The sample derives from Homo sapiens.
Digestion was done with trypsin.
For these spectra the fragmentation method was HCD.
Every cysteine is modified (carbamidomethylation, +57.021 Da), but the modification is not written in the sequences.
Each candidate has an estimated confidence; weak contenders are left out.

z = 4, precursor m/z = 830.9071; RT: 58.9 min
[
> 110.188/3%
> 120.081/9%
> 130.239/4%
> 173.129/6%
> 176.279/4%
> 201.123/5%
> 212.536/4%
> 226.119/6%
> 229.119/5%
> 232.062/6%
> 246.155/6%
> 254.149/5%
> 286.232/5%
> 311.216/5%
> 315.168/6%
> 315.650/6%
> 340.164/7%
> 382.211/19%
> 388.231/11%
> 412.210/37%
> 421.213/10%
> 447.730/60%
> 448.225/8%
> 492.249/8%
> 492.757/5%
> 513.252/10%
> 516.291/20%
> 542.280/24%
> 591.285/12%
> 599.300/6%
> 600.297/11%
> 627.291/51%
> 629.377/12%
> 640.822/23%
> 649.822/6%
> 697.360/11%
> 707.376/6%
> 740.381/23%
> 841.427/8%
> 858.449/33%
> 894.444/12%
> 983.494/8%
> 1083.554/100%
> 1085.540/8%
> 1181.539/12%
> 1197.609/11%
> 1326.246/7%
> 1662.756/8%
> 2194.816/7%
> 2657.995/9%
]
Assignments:
mz,ion
120.081,imm. F
246.155,y2
340.164,internal-NPQ
388.231,y4
421.213,y8-NH3²⁺
516.291,y5
542.280,y10²⁺
599.300,y11²⁺
629.377,y6
841.427,y8-NH3
858.449,y8
1083.554,y10
1197.609,y11
First choice: [Acetyl]-AGGVGMNLTAADTVIFVDSDFNPQNDLQAAAR (confidence 60%)